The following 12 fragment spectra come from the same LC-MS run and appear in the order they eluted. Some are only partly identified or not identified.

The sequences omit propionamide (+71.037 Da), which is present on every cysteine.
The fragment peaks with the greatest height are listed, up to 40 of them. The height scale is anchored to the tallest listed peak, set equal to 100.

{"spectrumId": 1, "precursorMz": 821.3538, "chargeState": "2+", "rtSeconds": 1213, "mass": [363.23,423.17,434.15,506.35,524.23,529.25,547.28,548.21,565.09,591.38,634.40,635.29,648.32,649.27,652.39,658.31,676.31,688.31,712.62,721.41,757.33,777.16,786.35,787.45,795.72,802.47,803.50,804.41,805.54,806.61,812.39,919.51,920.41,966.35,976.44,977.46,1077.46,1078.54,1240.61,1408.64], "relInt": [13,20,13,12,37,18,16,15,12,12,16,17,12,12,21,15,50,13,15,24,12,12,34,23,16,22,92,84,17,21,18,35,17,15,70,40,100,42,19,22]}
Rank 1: AENSYTGN(deam)QNQAESK (95%)
Elemental formula: C65H100N20O30 | Monoisotopic mass: 1640.6914 Da | Backbone bonds with an ion: 10 of 14 | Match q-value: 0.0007 | Protein: Class III stress response-related ATPase, AAA+ superfamily (clpC, Q18CA9) | Order not fixed by the main ion series: A1-E2, N3-S4, N10-Q11, S14-K15
Peaks accounted for:
363.23 y(3)
434.15 y(4)
547.28 b(5)-H2O
648.32 b(6)-H2O
649.27 b(6)-NH3
658.31 y(6)-H2O
676.31 y(6)
721.41 y(13)^2+
804.41 y(7)
805.54 y(7) isotope
812.39 prec-H2O^2+
919.51 y(8)
920.41 y(8) isotope
966.35 b(9)
976.44 y(9)
977.46 y(9) isotope
1077.46 y(10)
1078.54 y(10) isotope
1240.61 y(11)
1408.64 b(13)

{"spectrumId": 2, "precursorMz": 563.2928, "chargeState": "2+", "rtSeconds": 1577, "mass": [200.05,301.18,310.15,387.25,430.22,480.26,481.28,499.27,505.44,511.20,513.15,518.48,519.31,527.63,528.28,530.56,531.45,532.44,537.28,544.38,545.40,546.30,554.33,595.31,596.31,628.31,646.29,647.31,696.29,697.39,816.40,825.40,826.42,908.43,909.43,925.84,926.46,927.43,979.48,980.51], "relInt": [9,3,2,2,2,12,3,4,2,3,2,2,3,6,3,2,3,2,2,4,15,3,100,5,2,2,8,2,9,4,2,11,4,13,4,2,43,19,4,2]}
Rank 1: AKTETN(deam)GIYK (99%)
Elemental formula: C49H80N12O18 | Monoisotopic mass: 1124.5714 Da | Backbone bonds with an ion: 7 of 9 | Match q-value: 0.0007 | Protein: Cell wall binding protein cwp2 (cwp2, Q183M5) | Order not fixed by the main ion series: A1-K2, G7-I8
Peaks accounted for:
200.05 b(2)
301.18 b(3)
310.15 y(2)
430.22 b(4)
480.26 y(4)
481.28 y(4) isotope
554.33 prec-H2O^2+
595.31 y(5)
596.31 y(5) isotope
628.31 b(6)-H2O
646.29 b(6)
647.31 b(6) isotope
696.29 y(6)
697.39 y(6) isotope
816.40 b(8)
825.40 y(7)
826.42 y(7) isotope
908.43 y(8)-H2O
926.46 y(8)
927.43 y(8) isotope
979.48 b(9)
980.51 b(9) isotope

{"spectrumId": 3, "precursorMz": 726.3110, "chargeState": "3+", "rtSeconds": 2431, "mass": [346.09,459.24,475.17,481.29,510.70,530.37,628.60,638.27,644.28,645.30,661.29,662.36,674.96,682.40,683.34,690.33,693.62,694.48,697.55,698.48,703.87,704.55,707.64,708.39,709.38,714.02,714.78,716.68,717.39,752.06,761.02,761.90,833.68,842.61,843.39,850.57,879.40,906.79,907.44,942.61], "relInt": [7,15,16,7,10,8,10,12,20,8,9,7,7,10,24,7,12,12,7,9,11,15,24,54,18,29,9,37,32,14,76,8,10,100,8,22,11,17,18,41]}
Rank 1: EYAEYGDRGDN(deam)GGFNAPNTK as its M+1 isotope (45%); or EYAEYGDRGDDGGFNAPNTK as its M+1 isotope (25%)
Peaks accounted for for the leading candidate:
346.09 b(3)-H2O
459.24 y(4)
475.17 b(4)-H2O
510.70 y(10)^2+
530.37 y(5)
638.27 b(5)-H2O
644.28 y(6)
645.30 y(6) isotope
674.96 y(13)^2+
693.62 b(13)^2+
761.02 y(15)^2+
842.61 y(16)^2+
850.57 b(16)-H2O^2+
906.79 y(17)^2+
942.61 y(18)^2+

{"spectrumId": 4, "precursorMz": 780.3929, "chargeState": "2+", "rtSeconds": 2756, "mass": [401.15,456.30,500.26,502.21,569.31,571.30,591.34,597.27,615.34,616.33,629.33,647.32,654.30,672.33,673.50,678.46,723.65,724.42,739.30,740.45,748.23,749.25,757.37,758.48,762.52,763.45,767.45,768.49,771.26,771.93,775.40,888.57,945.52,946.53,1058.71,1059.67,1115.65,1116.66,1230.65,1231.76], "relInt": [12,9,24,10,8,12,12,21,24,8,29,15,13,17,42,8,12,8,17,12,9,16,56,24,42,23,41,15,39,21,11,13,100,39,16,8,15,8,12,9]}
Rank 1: ITDN(deam)GIGIPSSEVEK (95%)
Elemental formula: C66H110N16O27 | Monoisotopic mass: 1558.7726 Da | Backbone bonds with an ion: 9 of 14 | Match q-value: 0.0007 | Protein: DNA mismatch repair protein MutL (mutL, Q187T7) | Order not fixed by the main ion series: I1-T2, S11-K15
Peaks accounted for:
502.21 b(5)
591.34 y(5)
597.27 b(6)-H2O
615.34 b(6)
616.33 b(6) isotope
654.30 b(7)-H2O
672.33 b(7)
673.50 y(13)^2+
678.46 y(6)
767.45 b(8)-H2O
768.49 b(8)-H2O isotope
771.26 prec-H2O^2+
775.40 y(7)
888.57 y(8)
945.52 y(9)
946.53 y(9) isotope
1058.71 y(10)
1059.67 y(10) isotope
1115.65 y(11)
1116.66 y(11) isotope
1230.65 y(12)
1231.76 y(12) isotope

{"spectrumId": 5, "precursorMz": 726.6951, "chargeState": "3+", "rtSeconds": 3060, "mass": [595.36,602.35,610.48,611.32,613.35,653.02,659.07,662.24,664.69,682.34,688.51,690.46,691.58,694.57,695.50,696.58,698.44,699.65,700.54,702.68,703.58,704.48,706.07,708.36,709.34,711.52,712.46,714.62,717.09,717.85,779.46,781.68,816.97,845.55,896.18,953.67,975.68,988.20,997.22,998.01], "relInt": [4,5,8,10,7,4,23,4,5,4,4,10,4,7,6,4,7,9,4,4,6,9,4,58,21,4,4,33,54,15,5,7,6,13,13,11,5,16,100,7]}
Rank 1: ALSDTGAYGEHASTTIGLVGEK as its M+1 isotope (85%)
Elemental formula: C93H149N25O35 | Monoisotopic mass: 2176.0648 Da | Backbone bonds with an ion: 5 of 21 | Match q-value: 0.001 | Protein: Xanthine dehydrogenase subunit XdhD,molybdopterin-binding (XdhD, Q188G6) | Order not fixed by the main ion series: A1-L2, G6-I16, G17-K22
Peaks accounted for:
602.35 y(6)
845.55 y(17)^2+
896.18 y(18)^2+
953.67 y(19)^2+
988.20 y(20)-H2O^2+
997.22 y(20)^2+

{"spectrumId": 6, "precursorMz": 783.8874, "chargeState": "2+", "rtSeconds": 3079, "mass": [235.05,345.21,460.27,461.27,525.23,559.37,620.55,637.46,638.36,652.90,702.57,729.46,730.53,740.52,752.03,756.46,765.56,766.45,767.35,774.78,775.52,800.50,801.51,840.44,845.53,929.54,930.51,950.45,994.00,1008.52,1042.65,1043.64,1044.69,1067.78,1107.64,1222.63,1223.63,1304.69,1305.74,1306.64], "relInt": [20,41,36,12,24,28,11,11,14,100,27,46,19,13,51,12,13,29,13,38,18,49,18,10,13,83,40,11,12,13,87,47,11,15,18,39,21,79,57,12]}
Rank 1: YVN(deam)M(ox)IEAGIVDPTK (99%)
Elemental formula: C69H111N15O24S | Monoisotopic mass: 1565.7647 Da | Backbone bonds with an ion: 9 of 13 | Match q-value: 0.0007 | Protein: Chaperonin GroEL (groEL, Q18CT5) | Order not fixed by the main ion series: N3-M4, G8-I9, P12-K14
Peaks accounted for:
235.05 a(2)
345.21 y(3)
460.27 y(4)
461.27 y(4) isotope
525.23 b(4)
559.37 y(5)
638.36 b(5)
652.90 y(12)^2+
702.57 y(13)^2+
729.46 y(7)
730.53 y(7) isotope
767.35 b(6)
774.78 prec-H2O^2+
800.50 y(8)
801.51 y(8) isotope
929.54 y(9)
930.51 y(9) isotope
1008.52 b(9)
1042.65 y(10)
1043.64 y(10) isotope
1107.64 b(10)
1222.63 b(11)
1223.63 b(11) isotope
1304.69 y(12)
1305.74 y(12) isotope

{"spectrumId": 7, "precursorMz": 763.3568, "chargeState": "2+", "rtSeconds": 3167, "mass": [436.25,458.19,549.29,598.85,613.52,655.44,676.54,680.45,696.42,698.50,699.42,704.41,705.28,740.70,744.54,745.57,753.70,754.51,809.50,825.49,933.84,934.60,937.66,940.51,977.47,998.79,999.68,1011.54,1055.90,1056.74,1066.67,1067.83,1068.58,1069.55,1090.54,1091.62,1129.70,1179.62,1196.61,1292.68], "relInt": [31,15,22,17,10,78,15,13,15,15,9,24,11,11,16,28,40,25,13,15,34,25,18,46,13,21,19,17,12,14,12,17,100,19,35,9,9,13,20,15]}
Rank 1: SELQGADEFLN(deam)SSK (90%)
Elemental formula: C64H100N16O27 | Monoisotopic mass: 1524.6944 Da | Backbone bonds with an ion: 9 of 13 | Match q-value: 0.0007 | Protein: Cell surface protein cwp84 (cwp84, Q183M1) | Order not fixed by the main ion series: S1-E2, N11-K14
Peaks accounted for:
436.25 y(4)
458.19 b(4)
549.29 y(5)
598.85 y(11)^2+
655.44 y(12)^2+
696.42 y(6)
825.49 y(7)
940.51 y(8)
977.47 b(9)
1011.54 y(9)
1068.58 y(10)
1069.55 y(10) isotope
1090.54 b(10)
1091.62 b(10) isotope
1179.62 y(11)-NH3
1196.61 y(11)
1292.68 b(12) or y(12)-NH3

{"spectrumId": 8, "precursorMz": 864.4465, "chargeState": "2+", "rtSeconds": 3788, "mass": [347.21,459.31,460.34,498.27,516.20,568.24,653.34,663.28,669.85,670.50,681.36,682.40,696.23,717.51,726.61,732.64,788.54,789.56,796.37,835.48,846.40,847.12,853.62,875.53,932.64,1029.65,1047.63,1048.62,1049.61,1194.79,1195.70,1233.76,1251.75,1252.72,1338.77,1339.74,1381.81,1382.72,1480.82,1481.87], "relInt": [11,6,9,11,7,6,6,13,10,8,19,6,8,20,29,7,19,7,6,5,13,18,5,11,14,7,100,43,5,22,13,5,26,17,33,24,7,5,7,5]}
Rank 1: EFISGFN(deam)GSAGTVIVTK (99%)
Elemental formula: C78H122N18O26 | Monoisotopic mass: 1726.8778 Da | Backbone bonds with an ion: 12 of 16 | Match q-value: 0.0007 | Protein: Peptidase, M24 family (CD630_22610, Q185D0) | Order not fixed by the main ion series: E1-F2, G11-V13, T16-K17
Peaks accounted for:
347.21 y(3)
459.31 b(4)-H2O
460.34 y(4)
516.20 b(5)-H2O
653.34 a(6)
663.28 b(6)-H2O
669.85 y(14)^2+
681.36 b(6)
682.40 b(6) isotope
717.51 y(7)
726.61 y(15)^2+
788.54 y(8)
789.56 y(8) isotope
796.37 b(7)
835.48 b(8)-H2O
853.62 b(8)
875.53 y(9)
932.64 y(10)
1029.65 y(11)-H2O
1047.63 y(11)
1048.62 y(11) isotope
1194.79 y(12)
1195.70 y(12) isotope
1233.76 y(13)-H2O
1251.75 y(13)
1252.72 y(13) isotope
1338.77 y(14)
1339.74 y(14) isotope
1381.81 b(14)
1382.72 b(14) isotope
1480.82 b(15)
1481.87 b(15) isotope

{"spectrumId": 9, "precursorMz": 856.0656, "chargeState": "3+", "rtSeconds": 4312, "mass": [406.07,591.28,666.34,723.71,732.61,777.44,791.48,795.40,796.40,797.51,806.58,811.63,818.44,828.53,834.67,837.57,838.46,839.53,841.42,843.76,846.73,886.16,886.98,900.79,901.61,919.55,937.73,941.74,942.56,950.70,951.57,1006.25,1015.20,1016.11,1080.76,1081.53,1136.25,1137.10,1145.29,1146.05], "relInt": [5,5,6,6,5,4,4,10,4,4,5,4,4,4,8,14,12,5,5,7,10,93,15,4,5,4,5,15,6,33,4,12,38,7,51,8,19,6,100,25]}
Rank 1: YIEMEEPNLDDNISDVDRLER as its M+1 isotope (90%)
Elemental formula: C107H169N29O42S | Monoisotopic mass: 2564.1701 Da | Backbone bonds with an ion: 7 of 20 | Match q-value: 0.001 | Protein: Iron-sulfur protein (CD630_07300, Q189S3) | Order not fixed by the main ion series: Y1-I2, L9-R21
Peaks accounted for:
406.07 b(3)
777.44 b(6)-H2O
795.40 b(6)
796.40 b(6) isotope
837.57 y(14)^2+
886.16 y(15)^2+
941.74 y(16)-H2O^2+ or y(16)-NH3^2+
950.70 y(16)^2+
1006.25 b(8)
1015.20 y(17)^2+
1080.76 y(18)^2+
1136.25 y(19)-H2O^2+
1145.29 y(19)^2+

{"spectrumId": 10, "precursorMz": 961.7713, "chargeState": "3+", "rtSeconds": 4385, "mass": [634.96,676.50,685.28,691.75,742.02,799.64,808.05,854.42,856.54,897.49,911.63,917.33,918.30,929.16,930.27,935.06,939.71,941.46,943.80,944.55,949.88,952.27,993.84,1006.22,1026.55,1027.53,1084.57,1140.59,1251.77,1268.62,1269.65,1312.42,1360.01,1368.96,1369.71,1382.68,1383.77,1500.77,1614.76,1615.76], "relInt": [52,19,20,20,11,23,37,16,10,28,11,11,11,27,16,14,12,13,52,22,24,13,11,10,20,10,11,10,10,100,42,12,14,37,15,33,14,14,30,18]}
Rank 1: DFGVDHIIEGGQTMNPSTEDFM(ox)NAIK as its M+1 isotope (98%)
Elemental formula: C123H188N32O44S2 | Monoisotopic mass: 2881.2899 Da | Backbone bonds with an ion: 10 of 25 | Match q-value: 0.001 | Protein: Phosphatase (CD630_25610, Q182P9) | Order not fixed by the main ion series: D1-I8, Q12-T13, N15-P16, T18-E19, D20-A24
Peaks accounted for:
634.96 b(12)^2+ or y(11)^2+
676.50 b(13)-H2O^2+
685.28 b(13)^2+
742.02 b(14)-H2O^2+
808.05 y(14)^2+ or b(15)^2+
854.42 y(7)
856.54 b(16)^2+
897.49 b(8)
929.16 y(17)^2+
941.46 b(18)-H2O^2+
993.84 y(18)^2+
1006.22 b(19)-H2O^2+
1026.55 b(9)
1027.53 b(9) isotope
1084.57 y(9)
1140.59 b(11)
1268.62 y(11) or b(12)
1312.42 b(24)^2+
1368.96 b(25)^2+
1382.68 y(12)
1383.77 y(12) isotope
1500.77 b(14)
1614.76 y(14) or b(15)

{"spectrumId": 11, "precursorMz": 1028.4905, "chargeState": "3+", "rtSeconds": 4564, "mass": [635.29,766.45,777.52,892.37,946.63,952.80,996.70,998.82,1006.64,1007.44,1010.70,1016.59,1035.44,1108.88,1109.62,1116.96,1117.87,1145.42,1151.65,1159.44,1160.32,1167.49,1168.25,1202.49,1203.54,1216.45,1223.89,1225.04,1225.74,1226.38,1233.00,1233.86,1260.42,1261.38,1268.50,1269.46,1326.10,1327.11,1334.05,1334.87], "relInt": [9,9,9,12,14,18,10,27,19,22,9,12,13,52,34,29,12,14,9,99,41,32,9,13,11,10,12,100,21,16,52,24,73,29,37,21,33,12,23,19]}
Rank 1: DLGM(ox)MAMTYGNVYVAQVAMGADKNQFIK as its M+1 isotope (30%); or DLGMM(ox)AMTYGNVYVAQVAMGADKNQFIK as its M+1 isotope (25%); or DLGM(ox)MAMTYGN(deam)VYVAQVAMGADKNQFIK (15%); or DLGMMAMTYGNVYVAQVAM(ox)GADKNQFIK as its M+1 isotope (5%)
Peaks accounted for for the leading candidate:
635.29 b(6)
766.45 b(7)
777.52 y(6)
892.37 y(7) or y(16)^2+
998.82 y(18)^2+
1108.88 y(20)^2+
1151.65 y(10)
1159.44 y(21)^2+
1225.04 y(22)^2+
1260.42 y(23)^2+
1326.10 y(24)^2+

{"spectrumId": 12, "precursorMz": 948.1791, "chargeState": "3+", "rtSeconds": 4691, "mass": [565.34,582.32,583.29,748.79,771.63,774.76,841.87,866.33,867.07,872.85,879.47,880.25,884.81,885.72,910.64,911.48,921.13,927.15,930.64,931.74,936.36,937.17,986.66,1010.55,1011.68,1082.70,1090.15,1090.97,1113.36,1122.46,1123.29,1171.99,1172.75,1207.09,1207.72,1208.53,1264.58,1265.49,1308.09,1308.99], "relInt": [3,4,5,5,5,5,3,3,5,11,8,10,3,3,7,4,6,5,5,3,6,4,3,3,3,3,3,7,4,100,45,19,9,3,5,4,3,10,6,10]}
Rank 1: LNSN(deam)AVPM(ox)QLPIGKEDSFIGIIDLLK (30%); or LNSNAVPM(ox)Q(deam)LPIGKEDSFIGIIDLLK (25%); or LN(deam)SNAVPM(ox)QLPIGKEDSFIGIIDLLK (10%)
Peaks accounted for for the leading candidate:
582.32 b(6)-H2O
771.63 y(7)
872.85 y(24)^3+
879.47 y(16)^2+
1122.46 y(20)^2+
1171.99 y(21)^2+
1207.09 y(22)^2+

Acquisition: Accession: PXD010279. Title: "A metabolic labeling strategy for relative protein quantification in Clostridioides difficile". Sample origin: Clostridioides difficile 630. Experimental condition: strain: 630Δerm; material: cells; extract: cytosolic protein fraction; medium: brain heart infusion (BHI) complex medium; time: late exponential phase; internal standard: 15N-labelled cells grown on 15N-CDCM. The proteins underwent trypsin digestion. Fragmentation: CID; instrument: LTQ Orbitrap Velos. Fragment m/z values are accurate only to about 0.5.